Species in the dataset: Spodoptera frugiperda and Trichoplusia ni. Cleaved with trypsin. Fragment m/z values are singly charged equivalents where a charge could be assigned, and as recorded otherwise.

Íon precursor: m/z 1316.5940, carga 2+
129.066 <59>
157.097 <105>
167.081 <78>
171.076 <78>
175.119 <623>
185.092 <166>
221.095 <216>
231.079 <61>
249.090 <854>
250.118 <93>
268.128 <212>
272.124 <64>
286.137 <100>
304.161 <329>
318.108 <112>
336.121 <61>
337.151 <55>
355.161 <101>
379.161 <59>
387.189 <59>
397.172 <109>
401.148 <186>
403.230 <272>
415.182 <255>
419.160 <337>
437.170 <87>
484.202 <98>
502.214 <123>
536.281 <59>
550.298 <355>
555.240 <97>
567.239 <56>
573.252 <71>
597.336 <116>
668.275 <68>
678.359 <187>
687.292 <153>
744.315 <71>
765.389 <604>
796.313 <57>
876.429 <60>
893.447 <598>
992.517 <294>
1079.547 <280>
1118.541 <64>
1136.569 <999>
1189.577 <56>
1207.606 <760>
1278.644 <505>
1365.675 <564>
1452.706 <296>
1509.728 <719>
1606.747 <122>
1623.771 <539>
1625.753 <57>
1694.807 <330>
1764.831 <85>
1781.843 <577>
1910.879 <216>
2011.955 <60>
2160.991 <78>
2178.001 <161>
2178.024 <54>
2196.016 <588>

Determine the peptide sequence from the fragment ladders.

Converting the precursor at m/z 1316.5940 (2+) to neutral mass gives 2631.173 Da.

Start at 19.018 (water plus a proton) and follow the y series from the C-terminus:
y1 175.119: +156.101 = R
y2 304.161: +129.042 = E
y3 403.230: +99.069 = V
y4 550.298: +147.068 = F
y5 678.359: +128.061 = Q
y6 765.389: +87.030 = S
y7 893.447: +128.058 = Q
y8 992.517: +99.070 = V
y9 1079.547: +87.030 = S
y10 1136.569: +57.022 = G
y11 1207.606: +71.037 = A
y12 1278.644: +71.038 = A
y13 1365.675: +87.031 = S
y14 1452.706: +87.031 = S
y15 1509.728: +57.022 = G
y16 1623.771: +114.043 = N
y17 1694.807: +71.036 = A
y18 1781.843: +87.036 = S
y19 1910.879: +129.036 = E
y? 2196.016: +285.137 = possibly E + R, or V + W (order not shown)
The whole peptide (MH+) lies 436.16 above the last y ion, matching a gap, not read here

b ions: N-terminus first, starting mass one proton (1.007):
b2 249.090: +248.083 = possibly M(+15.99) + T (order not shown)
b3 336.121: +87.031 = S
b4 437.170: +101.049 = T

Putting the steps together: [248.083 Da]ST[285.137 Da]ESANGSSAAGSVQSQFVER. This is not a full sequence.

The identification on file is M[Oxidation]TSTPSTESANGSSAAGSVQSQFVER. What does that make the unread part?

The gap of 248.083 is M[Oxidation]T, calculated 248.083.
The gap of 285.137 is PST, calculated 285.132.
Calculated mass 2631.172 Da; observed 2631.173 Da.

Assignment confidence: almost certain
Explained peaks: 1136.569 [y10], 249.090 [b2], 1207.606 [y11], 1509.728 [y15], 175.119 [y1], 765.389 [y6], 893.447 [y7], 2196.016 [y22], 1781.843 [y18], 1365.675 [y13], 1623.771 [y16], 1278.644 [y12], 550.298 [y4], 419.160 [b4-H2O], 1694.807 [y17], 304.161 [y2], 1452.706 [y14], 992.517 [y8], 1079.547 [y9], 403.230 [y3], 415.182 [int PSTE], 221.095 [a2], 1910.879 [y19], 268.128 [int STP-H2O], 678.359 [y5], 185.092 [b2-CH4SO], 2178.001 [y22-H2O], 502.214 [int PSTES], 1606.747 [y16-NH3], 318.108 [b3-H2O], 286.137 [int STP], 437.170 [b4], 573.252 [int PSTESA], 272.124 [b3-CH4SO], 231.079 [b2-H2O], 336.121 [b3], 876.429 [y7-NH3], 387.189 [int TSTP], 129.066 [int AG]